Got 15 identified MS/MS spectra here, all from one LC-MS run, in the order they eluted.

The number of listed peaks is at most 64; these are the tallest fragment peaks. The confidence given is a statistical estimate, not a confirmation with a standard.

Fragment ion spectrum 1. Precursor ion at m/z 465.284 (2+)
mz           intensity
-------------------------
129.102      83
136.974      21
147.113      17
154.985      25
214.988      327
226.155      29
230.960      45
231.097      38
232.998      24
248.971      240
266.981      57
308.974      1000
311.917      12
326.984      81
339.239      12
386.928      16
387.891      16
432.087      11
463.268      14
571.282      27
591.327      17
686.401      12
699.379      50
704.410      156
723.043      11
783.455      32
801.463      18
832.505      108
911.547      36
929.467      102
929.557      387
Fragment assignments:
129.102  y1-H2O
147.113  y1
226.155  b2
339.239  b3
463.268  y4
591.327  y5
704.410  y6
783.455  b7
832.505  y7
929.557  parent
Top candidate: PKLQMGKK
Assignment confidence: 90%
Modified residues: none | Bond coverage: 5 of 7 | Order not fixed by the main ion series: M5-K7

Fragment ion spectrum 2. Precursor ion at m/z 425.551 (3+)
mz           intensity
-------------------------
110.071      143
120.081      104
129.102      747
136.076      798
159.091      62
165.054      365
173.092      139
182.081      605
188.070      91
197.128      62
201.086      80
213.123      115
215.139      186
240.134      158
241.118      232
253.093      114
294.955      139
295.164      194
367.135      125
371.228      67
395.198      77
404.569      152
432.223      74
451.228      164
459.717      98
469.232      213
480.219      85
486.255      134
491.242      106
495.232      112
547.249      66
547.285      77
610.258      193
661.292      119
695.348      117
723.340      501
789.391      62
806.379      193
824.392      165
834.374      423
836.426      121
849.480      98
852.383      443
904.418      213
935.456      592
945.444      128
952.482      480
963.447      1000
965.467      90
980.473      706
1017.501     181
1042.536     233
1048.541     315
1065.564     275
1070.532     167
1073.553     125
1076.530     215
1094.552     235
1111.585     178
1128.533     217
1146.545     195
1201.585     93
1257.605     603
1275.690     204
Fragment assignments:
110.071  Imm-H
136.076  Imm-Y
182.081  y1
240.134  b2-H2O
241.118  b2-NH3
295.164  y2
367.135  NDH internal
371.228  b3
395.198  y6++
432.223  y3
469.232  b4-NH3
480.219  NDHL internal
486.255  b4
495.232  KNDH internal
547.249  y4
547.285  b9++
661.292  y5
789.391  y6
904.418  y7
952.482  a8
963.447  b8-NH3
980.473  b8
1017.501  y8
1076.530  b9-NH3
1128.533  y9-H2O
1146.545  y9
Top candidate: KEIDKNDHLY
Assignment confidence: 99%
Modified residues: none | Bond coverage: 9 of 9 | Order not fixed by the main ion series: none

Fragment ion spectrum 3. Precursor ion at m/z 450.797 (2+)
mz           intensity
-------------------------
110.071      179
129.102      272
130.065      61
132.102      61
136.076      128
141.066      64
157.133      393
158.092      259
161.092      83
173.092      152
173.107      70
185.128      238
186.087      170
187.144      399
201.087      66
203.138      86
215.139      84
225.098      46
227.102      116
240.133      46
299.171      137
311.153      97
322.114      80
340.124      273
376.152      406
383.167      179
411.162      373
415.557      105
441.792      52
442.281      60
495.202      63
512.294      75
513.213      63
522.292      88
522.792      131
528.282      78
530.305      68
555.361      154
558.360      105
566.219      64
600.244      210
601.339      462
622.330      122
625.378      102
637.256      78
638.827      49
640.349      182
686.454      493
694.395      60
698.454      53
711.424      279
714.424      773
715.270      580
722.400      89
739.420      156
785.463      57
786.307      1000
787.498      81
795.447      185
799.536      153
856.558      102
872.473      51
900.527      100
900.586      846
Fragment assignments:
132.102  y1
185.128  y2-H2O
187.144  a2
203.138  y2
215.139  b2
441.792  parent-H2O++
442.281  parent-NH3++
558.360  y5
686.454  y6
698.454  b6
799.536  y7
900.586  parent
Top candidate: TLKKVQAL
Assignment confidence: 90%
Modified residues: none | Bond coverage: 5 of 7 | Order not fixed by the main ion series: K4-Q6

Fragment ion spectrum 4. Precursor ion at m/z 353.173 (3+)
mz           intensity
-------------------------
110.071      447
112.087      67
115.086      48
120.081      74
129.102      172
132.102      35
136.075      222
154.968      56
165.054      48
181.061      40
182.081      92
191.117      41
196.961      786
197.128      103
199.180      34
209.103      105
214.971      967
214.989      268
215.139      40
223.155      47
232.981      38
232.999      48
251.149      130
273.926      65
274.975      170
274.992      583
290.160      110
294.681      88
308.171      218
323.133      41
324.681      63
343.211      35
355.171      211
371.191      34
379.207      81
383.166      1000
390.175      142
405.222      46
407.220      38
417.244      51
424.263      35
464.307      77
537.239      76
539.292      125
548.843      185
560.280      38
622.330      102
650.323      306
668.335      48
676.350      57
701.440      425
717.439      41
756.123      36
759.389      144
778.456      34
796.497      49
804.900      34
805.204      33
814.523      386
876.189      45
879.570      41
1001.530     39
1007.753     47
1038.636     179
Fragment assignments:
110.071  Imm-H
112.087  Imm-R-NH3
136.075  Imm-Y
182.081  y1
308.171  GLH internal
379.207  GLHA internal
383.166  b3-H2O
390.175  y3
405.222  PGLH internal
407.220  y7++
424.263  RPGL internal
537.239  b5-H2O
560.280  y5
650.323  b6-H2O
668.335  b6
Top candidate: EDRPGLHAY
Assignment confidence: 98%
Modified residues: none | Bond coverage: 4 of 8 | Order not fixed by the main ion series: E1-D2, R3-P4, G5-L6, H7-A8

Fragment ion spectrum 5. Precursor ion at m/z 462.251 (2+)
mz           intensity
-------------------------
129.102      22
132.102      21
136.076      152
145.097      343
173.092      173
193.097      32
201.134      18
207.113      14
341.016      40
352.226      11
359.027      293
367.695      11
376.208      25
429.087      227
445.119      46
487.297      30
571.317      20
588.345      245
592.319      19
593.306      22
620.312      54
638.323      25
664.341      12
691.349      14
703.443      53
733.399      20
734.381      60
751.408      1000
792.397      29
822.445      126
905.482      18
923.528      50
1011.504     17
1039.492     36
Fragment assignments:
132.102  y1
136.076  Imm-Y
145.097  a2
173.092  b2
367.695  y6-NH3++
376.208  y6++
487.297  y4
571.317  y5-NH3
588.345  y5
593.306  b5
664.341  b6
733.399  y6-H2O
734.381  y6-NH3
751.408  y6
792.397  b7
822.445  y7
Top candidate: TAYTRAQL
Assignment confidence: 99%
Modified residues: none | Bond coverage: 7 of 7 | Order not fixed by the main ion series: none

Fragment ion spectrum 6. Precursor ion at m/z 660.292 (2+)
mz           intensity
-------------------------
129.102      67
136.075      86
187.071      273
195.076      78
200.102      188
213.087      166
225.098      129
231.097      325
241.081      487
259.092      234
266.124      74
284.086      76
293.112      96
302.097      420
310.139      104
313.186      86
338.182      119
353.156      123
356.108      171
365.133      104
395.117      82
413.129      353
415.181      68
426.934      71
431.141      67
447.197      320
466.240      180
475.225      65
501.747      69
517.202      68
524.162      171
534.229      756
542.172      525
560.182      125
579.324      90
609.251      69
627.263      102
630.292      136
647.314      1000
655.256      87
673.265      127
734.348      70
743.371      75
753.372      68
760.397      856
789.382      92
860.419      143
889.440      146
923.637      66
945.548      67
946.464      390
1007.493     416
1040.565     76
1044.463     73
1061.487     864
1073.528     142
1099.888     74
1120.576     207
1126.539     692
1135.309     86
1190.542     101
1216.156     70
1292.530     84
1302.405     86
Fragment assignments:
136.075  Imm-Y
187.071  GE internal
225.098  SH internal
231.097  a2
241.081  b2-H2O
259.092  b2
266.124  HQ internal
284.086  EDG-H2O internal
293.112  y2-NH3
302.097  EDG internal
310.139  y2
338.182  ISH internal
353.156  SHQ internal
356.108  b3-H2O
413.129  b4-H2O
415.181  DGEI internal
431.141  b4
447.197  y3
466.240  ISHQ internal
517.202  y4-NH3
534.229  y4
542.172  b5-H2O
560.182  b5
630.292  y5-NH3
647.314  y5
655.256  b6-H2O
673.265  b6
743.371  y6-NH3
760.397  y6
889.440  y7
946.464  y8
1044.463  y9-NH3
1061.487  y9
Top candidate: EEDGEIISHQY
Assignment confidence: 99%
Modified residues: none | Bond coverage: 8 of 10 | Order not fixed by the main ion series: Q10-Y11

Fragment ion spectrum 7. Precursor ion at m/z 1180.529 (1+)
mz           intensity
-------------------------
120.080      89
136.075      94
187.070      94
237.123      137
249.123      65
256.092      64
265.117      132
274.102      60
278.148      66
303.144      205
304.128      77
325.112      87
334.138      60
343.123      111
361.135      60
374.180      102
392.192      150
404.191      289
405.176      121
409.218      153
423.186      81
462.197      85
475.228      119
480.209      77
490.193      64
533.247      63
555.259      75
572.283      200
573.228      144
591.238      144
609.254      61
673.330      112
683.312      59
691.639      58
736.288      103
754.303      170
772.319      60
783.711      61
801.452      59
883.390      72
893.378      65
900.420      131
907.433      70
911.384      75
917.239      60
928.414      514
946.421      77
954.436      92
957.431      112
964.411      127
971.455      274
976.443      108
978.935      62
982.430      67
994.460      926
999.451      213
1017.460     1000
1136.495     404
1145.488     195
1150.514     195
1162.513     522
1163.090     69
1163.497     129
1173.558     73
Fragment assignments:
120.080  Imm-F
136.075  Imm-Y
187.070  b2
237.123  TY-CO internal
249.123  FT internal
265.117  TY internal
274.102  b3
361.135  b4
409.218  y3
423.186  SSFT internal
490.193  b5-H2O
572.283  y4
591.238  b6-H2O
609.254  b6
673.330  y5
754.303  b7-H2O
772.319  b7
900.420  a8
907.433  y7
911.384  b8-NH3
928.414  b8
971.455  a9
976.443  y8-H2O
982.430  b9-NH3
994.460  y8
999.451  b9
1162.513  parent-H2O
1163.497  parent-NH3
Top candidate: GESSFTYRAY
Assignment confidence: 99%
Modified residues: none | Bond coverage: 8 of 9 | Order not fixed by the main ion series: G1-E2

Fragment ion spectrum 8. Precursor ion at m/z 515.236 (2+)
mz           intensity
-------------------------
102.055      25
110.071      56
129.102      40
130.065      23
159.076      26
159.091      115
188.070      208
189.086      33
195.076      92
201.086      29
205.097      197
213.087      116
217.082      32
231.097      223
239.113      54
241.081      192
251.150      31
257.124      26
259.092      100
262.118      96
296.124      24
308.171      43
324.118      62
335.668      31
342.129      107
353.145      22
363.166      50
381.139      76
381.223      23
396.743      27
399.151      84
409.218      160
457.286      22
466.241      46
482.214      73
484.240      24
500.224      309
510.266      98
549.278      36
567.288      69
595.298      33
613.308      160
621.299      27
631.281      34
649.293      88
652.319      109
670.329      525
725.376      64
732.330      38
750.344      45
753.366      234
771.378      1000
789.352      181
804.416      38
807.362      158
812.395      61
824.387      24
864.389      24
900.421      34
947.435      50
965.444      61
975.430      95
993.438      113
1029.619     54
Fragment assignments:
102.055  a1
110.071  Imm-H
159.076  TG internal
159.091  Imm-W
205.097  y1
231.097  a2
239.113  HT internal
241.081  b2-H2O
251.150  LH internal
259.092  b2
262.118  y2
308.171  GLH internal
335.668  y6++
342.129  b3-H2O
363.166  y3
399.151  b4-H2O
409.218  TGLH internal
482.214  y4-H2O
500.224  y4
595.298  y5-H2O
613.308  y5
649.293  b6-H2O
652.319  y6-H2O
670.329  y6
750.344  b7-H2O
753.366  y7-H2O
771.378  y7
807.362  b8-H2O
900.421  y8
Top candidate: EETGLHTGW
Assignment confidence: 99%
Modified residues: none | Bond coverage: 8 of 8 | Order not fixed by the main ion series: none

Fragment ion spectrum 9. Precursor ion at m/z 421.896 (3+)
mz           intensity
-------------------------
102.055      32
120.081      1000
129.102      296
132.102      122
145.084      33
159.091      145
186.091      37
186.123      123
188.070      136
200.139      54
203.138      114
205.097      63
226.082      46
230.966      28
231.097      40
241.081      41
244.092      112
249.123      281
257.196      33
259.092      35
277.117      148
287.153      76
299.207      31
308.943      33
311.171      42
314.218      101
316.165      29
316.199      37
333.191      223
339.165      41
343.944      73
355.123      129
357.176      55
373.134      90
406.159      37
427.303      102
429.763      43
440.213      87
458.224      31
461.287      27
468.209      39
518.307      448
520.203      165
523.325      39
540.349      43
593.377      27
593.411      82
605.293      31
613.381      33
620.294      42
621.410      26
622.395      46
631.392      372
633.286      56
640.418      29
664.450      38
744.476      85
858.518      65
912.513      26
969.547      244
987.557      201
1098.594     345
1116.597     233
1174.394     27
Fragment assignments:
102.055  Imm-E
120.081  Imm-F
159.091  Imm-W
186.123  GK internal
205.097  y1
226.082  EN-H2O internal
231.097  EE-CO internal
241.081  EE-H2O internal
244.092  EN internal
249.123  a2
257.196  KK internal
259.092  EE internal
277.117  b2
299.207  LGK internal
314.218  GKK internal
316.165  y2-NH3
316.199  y5++
333.191  y2
339.165  ENI-H2O internal
355.123  EEN-H2O internal
357.176  ENI internal
373.134  EEN internal
406.159  b3
427.303  LGKK internal
429.763  y7++
461.287  y3
518.307  y4
520.203  b4
605.293  a5
631.392  y5
633.286  b5
744.476  y6
858.518  y7
969.547  y8-H2O
987.557  y8
1098.594  y9-H2O
1116.597  y9
Top candidate: FEENILGKKW
Assignment confidence: 99%
Modified residues: none | Bond coverage: 9 of 9 | Order not fixed by the main ion series: none

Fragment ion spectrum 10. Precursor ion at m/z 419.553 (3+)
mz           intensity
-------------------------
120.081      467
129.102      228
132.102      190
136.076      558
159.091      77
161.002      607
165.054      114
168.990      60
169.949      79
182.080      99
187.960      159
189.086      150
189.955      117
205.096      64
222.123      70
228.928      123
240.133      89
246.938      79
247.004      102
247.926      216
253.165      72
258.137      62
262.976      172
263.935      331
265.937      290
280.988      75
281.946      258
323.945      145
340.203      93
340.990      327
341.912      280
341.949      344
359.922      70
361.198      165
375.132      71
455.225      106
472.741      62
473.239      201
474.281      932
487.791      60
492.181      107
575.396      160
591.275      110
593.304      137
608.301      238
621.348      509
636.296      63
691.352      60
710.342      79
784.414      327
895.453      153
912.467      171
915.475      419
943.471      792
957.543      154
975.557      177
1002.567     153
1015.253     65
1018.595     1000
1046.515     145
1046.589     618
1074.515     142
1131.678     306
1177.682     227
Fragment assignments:
120.081  Imm-F
136.076  Imm-Y
159.091  Imm-W
189.086  a2
205.096  y1
361.198  y2
455.225  b4-H2O
473.239  b4
474.281  y3
608.301  a5
621.348  y4
636.296  b5
784.414  y5
895.453  y6-NH3
912.467  y6
Top candidate: SEKQYFLRW
Assignment confidence: 99%
Modified residues: none | Bond coverage: 6 of 8 | Order not fixed by the main ion series: S1-K3

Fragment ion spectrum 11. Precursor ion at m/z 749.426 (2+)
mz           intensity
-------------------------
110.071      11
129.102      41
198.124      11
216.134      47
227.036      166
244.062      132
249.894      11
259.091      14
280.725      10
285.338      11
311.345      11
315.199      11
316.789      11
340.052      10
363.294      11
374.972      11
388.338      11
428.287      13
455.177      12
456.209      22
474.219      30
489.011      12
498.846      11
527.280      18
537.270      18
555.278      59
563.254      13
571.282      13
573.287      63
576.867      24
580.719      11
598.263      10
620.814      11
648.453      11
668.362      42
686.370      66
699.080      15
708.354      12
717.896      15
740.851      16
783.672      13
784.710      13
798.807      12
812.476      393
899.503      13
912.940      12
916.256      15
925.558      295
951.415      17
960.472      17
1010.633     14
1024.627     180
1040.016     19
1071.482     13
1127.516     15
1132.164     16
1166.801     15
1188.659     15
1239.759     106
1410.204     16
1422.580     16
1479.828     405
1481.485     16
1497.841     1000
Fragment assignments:
259.091  b2
315.199  SKV internal
428.287  SKVL internal
456.209  b4-H2O
474.219  b4
555.278  b5-H2O
573.287  b5
576.867  y9++
668.362  b6-H2O
686.370  b6
812.476  y6
925.558  y7
1024.627  y8
1239.759  y10
1497.841  parent
Top candidate: EESKVLPIIQRW
Assignment confidence: 90%
Modified residues: none | Bond coverage: 5 of 11 | Order not fixed by the main ion series: P7-W12

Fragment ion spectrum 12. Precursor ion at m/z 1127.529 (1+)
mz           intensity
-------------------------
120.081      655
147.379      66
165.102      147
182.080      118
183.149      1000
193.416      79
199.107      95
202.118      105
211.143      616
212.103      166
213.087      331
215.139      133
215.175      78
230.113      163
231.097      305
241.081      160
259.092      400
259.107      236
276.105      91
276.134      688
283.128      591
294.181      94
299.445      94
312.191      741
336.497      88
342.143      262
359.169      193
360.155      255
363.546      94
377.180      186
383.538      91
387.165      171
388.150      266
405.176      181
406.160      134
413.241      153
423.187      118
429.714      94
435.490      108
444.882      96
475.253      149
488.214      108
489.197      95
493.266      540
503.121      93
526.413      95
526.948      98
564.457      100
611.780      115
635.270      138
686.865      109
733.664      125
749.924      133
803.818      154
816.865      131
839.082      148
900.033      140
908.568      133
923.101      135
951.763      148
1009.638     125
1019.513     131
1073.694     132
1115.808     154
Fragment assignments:
120.081  Imm-F
182.080  y1
231.097  a2
259.092  b2
283.128  y2
294.181  TPI-H2O internal
312.191  TPI internal
359.169  FQT-H2O internal
377.180  FQT internal
387.165  EFQ-H2O internal
405.176  EFQ internal
406.160  b3
413.241  TPIT internal
475.253  y4-H2O
493.266  y4
635.270  b5
Top candidate: EEFQTPITY
Assignment confidence: 95%
Modified residues: none | Bond coverage: 5 of 8 | Order not fixed by the main ion series: Q4-T5, P6-I7

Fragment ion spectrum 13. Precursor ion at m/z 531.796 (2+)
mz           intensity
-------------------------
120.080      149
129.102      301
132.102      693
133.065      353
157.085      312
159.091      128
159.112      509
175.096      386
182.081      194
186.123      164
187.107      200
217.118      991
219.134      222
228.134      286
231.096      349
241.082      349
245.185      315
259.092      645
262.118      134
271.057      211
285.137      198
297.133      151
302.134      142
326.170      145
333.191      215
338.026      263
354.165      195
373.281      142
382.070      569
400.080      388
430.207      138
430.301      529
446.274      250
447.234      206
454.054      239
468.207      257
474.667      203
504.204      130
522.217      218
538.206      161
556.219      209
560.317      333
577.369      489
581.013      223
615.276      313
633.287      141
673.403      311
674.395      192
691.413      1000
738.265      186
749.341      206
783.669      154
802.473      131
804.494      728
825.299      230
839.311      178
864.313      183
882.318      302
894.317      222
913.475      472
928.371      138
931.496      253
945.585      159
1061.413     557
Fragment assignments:
120.080  Imm-F
132.102  y1
231.096  a2
241.082  b2-H2O
245.185  y2
259.092  b2
333.191  FGK internal
354.165  b3-H2O
373.281  y3
430.301  y4
446.274  FGKL internal
447.234  NFGK internal
468.207  b4-H2O
577.369  y5
615.276  b5-H2O
633.287  b5
691.413  y6
804.494  y7
913.475  b8-H2O
931.496  b8
Top candidate: EEINFGKLI
Assignment confidence: 99%
Modified residues: none | Bond coverage: 7 of 8 | Order not fixed by the main ion series: none

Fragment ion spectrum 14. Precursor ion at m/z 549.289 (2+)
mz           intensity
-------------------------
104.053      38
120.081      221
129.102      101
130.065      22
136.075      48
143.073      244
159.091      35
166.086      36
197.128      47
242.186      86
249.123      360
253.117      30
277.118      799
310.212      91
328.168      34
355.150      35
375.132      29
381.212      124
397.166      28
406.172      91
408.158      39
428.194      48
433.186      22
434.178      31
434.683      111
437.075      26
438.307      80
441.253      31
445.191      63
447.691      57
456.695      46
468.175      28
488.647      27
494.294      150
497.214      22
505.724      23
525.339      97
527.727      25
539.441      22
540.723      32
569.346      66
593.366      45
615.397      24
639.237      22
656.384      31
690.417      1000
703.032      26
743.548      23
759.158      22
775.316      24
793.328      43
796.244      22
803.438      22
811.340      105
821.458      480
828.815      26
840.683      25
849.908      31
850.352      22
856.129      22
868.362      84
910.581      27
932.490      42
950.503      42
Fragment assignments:
104.053  Imm-M
120.081  Imm-F
166.086  y1
197.128  PV internal
242.186  LK internal
249.123  a2
253.117  y2
277.118  b2
310.212  PVL internal
328.168  MPV internal
381.212  y3
408.158  b3
438.307  PVLK internal
441.253  MPVL internal
494.294  y4
525.339  PVLKS internal
593.366  y5
690.417  y6
821.458  y7
932.490  b8
950.503  y8
Top candidate: FEMPVLKSF
Assignment confidence: 99%
Modified residues: none | Bond coverage: 8 of 8 | Order not fixed by the main ion series: none

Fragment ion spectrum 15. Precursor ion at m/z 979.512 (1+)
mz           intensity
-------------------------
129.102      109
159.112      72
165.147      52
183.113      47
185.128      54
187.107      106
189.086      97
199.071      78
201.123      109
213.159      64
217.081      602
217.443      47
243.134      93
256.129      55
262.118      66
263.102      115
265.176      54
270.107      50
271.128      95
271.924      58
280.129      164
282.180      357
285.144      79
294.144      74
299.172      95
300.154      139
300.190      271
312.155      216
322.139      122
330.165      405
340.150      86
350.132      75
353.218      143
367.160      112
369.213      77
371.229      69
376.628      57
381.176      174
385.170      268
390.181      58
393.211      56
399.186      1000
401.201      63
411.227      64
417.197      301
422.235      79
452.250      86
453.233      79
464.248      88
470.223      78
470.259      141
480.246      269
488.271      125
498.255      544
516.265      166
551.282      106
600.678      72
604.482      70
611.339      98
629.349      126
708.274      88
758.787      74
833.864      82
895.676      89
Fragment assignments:
189.086  a2
217.081  b2
262.118  y2-H2O
280.129  y2
282.180  LSV-H2O internal
299.172  LAN internal
300.190  LSV internal
330.165  b3
371.229  SVLA internal
399.186  b4-H2O
417.197  b4
464.248  y4
488.271  a5
498.255  b5-H2O
516.265  b5
611.339  b6-H2O
629.349  b6
Top candidate: SELSVLANF
Assignment confidence: 99%
Modified residues: none | Bond coverage: 6 of 8 | Order not fixed by the main ion series: S1-E2, N8-F9

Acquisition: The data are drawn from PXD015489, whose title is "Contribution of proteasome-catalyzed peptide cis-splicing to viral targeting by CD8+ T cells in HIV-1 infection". The biological source of the sample is Homo sapiens. Experimental condition: strain: C8166; material: T cell line cells; treatment: HIV-1 IIIB infection; extract: HLA class I-bound peptides (W6/32 immunoprecipitation). Protease digestion: not performed. MS/MS acquired on Orbitrap Fusion Lumos.